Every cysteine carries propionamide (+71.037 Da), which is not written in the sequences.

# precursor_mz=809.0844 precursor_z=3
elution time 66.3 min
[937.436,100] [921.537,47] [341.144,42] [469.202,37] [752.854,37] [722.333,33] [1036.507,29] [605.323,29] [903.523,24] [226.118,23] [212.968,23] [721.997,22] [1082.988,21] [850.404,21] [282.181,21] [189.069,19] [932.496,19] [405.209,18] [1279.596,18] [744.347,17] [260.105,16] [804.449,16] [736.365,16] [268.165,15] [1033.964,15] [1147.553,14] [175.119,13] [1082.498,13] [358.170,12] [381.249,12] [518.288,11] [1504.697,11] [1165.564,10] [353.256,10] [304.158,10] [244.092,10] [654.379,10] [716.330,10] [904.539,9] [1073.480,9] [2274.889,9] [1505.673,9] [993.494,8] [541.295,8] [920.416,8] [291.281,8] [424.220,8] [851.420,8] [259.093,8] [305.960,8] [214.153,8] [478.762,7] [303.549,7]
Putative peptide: LPAVPTVGSVPQDQVSNMSITER (near certain, 99%)
Precursor error: -0.2 ppm
Matched intensity: 65%
Protein: Lipopolysaccharide-responsive and beige-like anchor protein (LRBA, A0A3Q1MGD3)
Location: 1777-1799
Taxon: Bos taurus
Order not fixed by the main ion series: L1-A3, P5-V10, P11-Q12, D13-Q14
Assigned peaks: 175.119 y1, 304.158 y2, 405.209 y3, 518.288 y4, 605.323 y5, 736.365 y6, 850.404 y7, 937.436 y8, 1036.507 y9, 1279.596 y11, 1504.697 y13, 752.854 y13++, 282.181 b3, 381.249 b4, 921.537 b10, 920.416 y8-NH3, 1147.553 y10-NH3, 744.347 y13-NH3++, 804.449 b9-H2O, 903.523 b10-H2O, 353.256 a4, 226.118 int. PQ, 244.092 int. QD, 268.165 int. PAV, 341.144 int. PQD, 469.202 int. PQDQ, 541.295 int. PTVGSV

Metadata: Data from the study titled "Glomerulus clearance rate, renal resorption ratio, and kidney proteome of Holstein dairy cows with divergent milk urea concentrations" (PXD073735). This one is from Bos taurus. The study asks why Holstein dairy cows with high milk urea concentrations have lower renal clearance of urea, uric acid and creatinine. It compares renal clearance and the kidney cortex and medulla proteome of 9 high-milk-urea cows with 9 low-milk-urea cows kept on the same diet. Sample details: strain: German Holstein; material: kidney cortex and medulla; medium: total mixed ration, 15% crude protein. Proteins were proteolysed with trypsin. Measured on Q Exactive HF.